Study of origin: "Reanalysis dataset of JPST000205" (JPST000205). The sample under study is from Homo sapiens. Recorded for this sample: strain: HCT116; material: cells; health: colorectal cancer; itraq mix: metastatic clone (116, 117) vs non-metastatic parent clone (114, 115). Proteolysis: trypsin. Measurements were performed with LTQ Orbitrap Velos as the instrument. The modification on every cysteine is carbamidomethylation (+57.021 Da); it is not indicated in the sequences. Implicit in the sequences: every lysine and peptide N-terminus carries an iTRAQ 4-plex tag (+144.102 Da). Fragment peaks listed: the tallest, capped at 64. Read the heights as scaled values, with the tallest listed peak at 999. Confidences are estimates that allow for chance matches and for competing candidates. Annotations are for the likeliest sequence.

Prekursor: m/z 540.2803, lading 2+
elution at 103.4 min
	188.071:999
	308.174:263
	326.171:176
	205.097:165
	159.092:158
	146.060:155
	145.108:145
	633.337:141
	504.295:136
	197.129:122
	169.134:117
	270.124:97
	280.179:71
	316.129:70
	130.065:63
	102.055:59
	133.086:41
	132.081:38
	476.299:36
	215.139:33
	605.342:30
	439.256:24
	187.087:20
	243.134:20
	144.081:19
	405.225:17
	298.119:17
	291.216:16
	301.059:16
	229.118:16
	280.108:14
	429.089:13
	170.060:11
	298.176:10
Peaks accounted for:
205.097 → y(1) +W
308.174 → b(1) +Y
405.225 → b(2) +P
504.295 → b(3) +V
633.337 → b(4) +E
187.087 → y(1)-H2O
316.129 → y(2)-H2O
280.179 → a(1)
476.299 → a(3)
605.342 → a(4)
326.171 → int(PVE)
439.256 → int(PVEL)
102.055 → imm E
159.092 → imm W
145.108 → tag ion
Top candidate: YPVELEW, probability 98%
Modified residues: only the fixed ones; Molecular formula: C50[13C]3H74N9[15N]O14; Theoretical neutral mass: 1078.5457 Da; Share of listed intensity explained: 45%; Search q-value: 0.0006; Species: Homo sapiens; Neutral mass: 1078.546 Da